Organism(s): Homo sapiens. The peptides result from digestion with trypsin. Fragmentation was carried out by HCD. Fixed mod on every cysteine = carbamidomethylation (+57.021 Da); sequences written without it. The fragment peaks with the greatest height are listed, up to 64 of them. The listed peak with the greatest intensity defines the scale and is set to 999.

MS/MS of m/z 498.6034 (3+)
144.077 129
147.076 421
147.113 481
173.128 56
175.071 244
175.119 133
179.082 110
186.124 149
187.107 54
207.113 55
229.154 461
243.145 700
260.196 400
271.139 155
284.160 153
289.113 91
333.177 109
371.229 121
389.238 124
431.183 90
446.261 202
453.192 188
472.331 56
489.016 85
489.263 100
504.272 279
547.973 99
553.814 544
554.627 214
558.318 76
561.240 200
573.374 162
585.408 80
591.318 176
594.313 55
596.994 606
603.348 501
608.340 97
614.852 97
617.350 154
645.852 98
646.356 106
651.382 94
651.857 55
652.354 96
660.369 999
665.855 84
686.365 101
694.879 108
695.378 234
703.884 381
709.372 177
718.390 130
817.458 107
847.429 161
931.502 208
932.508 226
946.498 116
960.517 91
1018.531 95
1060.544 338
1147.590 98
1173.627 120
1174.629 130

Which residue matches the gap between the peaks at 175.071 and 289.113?
The interval measures 114.042 and matches asparagine (N), residue mass 114.043.

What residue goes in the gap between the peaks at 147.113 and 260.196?
The gap equals 113.083 and corresponds to leucine or isoleucine (L/I), which has a residue mass of 113.084.

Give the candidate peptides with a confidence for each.
SSNVVRSFLDELK
P(correct): 99%

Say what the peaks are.
  147.076 a2
  147.113 y1
  175.071 b2
  260.196 y2
  289.113 b3
  371.229 y3-18
  389.238 y3
  553.814 y9^2+
  603.348 y10^2+
  617.350 y5
  651.857 y11-17^2+
  660.369 y11^2+
  694.879 y12-18^2+
  695.378 y12-17^2+
  703.884 y12^2+

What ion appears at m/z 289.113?
m/z 289.113: b3, the first 3 residues (SSN), charge 1+.

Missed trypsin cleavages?
1 in total, after R6.

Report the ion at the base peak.
m/z 660.369 is labelled y11^2+, which refers to the last 11 residues (NVVRSFLDELK), charge 2+.